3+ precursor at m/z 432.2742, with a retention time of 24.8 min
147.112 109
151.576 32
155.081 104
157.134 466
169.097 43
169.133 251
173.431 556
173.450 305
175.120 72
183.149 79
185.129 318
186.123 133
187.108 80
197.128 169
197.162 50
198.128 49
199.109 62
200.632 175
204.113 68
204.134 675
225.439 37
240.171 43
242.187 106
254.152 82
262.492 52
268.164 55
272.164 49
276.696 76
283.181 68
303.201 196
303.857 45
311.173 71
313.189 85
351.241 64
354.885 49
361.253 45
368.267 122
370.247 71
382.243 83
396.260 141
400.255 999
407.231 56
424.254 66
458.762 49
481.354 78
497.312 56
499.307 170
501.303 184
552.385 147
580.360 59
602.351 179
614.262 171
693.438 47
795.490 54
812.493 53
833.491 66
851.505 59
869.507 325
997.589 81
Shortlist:
  IAIKGPITTPVGK [0.99]
PTMs: none
Elemental formula: C60H107N15O16
Calculated monoisotopic mass: 1293.8020 Da
Error: -1.0 ppm
Intensity explained: 65%
Cleavages seen: 10 of 12
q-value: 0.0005
Source protein: Isocitrate dehydrogenase NAD-dependent (icd, Q18A33)
Residues: 63-75
Order taken from the database: I1-A2, P6-I7
Assigned peaks: 147.112 [y1], 155.081 [internal GP], 157.134 [a2], 169.133 [internal PV-CO], 185.129 [b2], 186.123 [y2-H2O], 187.108 [y2-NH3], 197.128 [internal PV], 199.109 [internal TP], 200.632 [y4^2+], 204.134 [y2], 242.187 [internal IK], 254.152 [internal PVG], 268.164 [internal GPI], 303.201 [y3], 370.247 [internal AIKG], 382.243 [y4-H2O], 396.260 [internal IKGP], 400.255 [y4], 499.307 [y10^2+], 501.303 [y5], 602.351 [y6], 812.493 [y8], 851.505 [y9-H2O], 869.507 [y9], 997.589 [y10]

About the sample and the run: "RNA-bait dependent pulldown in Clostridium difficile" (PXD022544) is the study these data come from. Species of origin: Clostridioides difficile 630. Conditions of this sample: strain: 630; material: cell lysate; extract: RNA-bait pull-down eluate (streptavidin beads). The sample was digested using trypsin. MS instrument: Orbitrap Fusion | fragmentation: HCD.